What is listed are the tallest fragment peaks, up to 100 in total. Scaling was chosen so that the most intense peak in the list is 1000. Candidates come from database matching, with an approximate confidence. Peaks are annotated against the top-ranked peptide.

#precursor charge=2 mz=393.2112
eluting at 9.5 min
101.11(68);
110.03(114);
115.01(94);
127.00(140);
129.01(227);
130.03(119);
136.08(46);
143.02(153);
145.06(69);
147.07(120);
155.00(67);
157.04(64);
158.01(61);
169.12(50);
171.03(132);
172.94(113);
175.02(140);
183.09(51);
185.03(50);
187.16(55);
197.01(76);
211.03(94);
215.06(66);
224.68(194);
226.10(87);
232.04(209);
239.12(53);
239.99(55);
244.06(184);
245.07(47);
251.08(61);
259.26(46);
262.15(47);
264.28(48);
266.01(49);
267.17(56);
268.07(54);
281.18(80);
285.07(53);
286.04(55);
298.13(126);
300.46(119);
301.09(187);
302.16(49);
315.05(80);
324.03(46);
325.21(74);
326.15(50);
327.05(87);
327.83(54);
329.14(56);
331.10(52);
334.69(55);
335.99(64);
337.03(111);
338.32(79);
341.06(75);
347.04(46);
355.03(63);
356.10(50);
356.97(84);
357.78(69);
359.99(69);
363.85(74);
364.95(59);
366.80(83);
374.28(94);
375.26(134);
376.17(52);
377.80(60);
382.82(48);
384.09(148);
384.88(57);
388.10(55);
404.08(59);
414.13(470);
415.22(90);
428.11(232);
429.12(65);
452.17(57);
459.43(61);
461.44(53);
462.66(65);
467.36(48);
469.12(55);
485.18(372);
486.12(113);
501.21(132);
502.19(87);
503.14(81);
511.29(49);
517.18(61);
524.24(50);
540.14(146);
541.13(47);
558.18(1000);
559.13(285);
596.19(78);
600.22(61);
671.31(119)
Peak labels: b4 428.11; y1-H2O 129.01; b2 or y2 244.06; precursor-H2O^2 384.09; y1 147.07; b2-H2O or y2-H2O 226.10; b4 isotope 429.12; b3-NH3 324.03
Rank 1: DKPSNPK [55%] / NLAEPNK [10%]

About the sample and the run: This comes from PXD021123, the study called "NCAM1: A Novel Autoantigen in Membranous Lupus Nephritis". The sample under study is from Homo sapiens. Digestion was done with trypsin. Recorded on Orbitrap Fusion Lumos. Fragment m/z values are accurate only to about 0.5.